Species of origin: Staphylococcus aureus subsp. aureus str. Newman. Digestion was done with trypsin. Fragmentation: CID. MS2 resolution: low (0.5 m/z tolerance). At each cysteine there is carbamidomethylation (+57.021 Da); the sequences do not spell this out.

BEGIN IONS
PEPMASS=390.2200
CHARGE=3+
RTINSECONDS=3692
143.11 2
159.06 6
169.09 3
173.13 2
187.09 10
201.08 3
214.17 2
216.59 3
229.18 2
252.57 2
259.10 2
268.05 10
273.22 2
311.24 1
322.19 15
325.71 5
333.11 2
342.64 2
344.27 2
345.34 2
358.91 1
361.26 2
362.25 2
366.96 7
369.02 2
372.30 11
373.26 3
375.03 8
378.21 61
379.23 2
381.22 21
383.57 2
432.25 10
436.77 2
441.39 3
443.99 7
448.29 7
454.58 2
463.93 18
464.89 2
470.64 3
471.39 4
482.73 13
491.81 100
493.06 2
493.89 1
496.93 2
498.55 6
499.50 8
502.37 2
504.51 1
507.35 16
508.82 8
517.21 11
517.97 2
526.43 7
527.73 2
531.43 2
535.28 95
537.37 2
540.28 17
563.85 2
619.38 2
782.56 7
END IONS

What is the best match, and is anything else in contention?
1. VSSIYDHLVK[Label:13C(6)15N(2)] [high]

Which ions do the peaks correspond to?
159.06  a2
169.09  b2-H2O
187.09  b2
333.11  b6²⁺
448.29  y7²⁺
482.73  y8-H2O²⁺
491.81  y8²⁺
535.28  y9²⁺
782.56  y6

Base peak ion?
The m/z 491.81 peak is y8²⁺, meaning the last 8 residues (SIYDHLVK), charge 2+.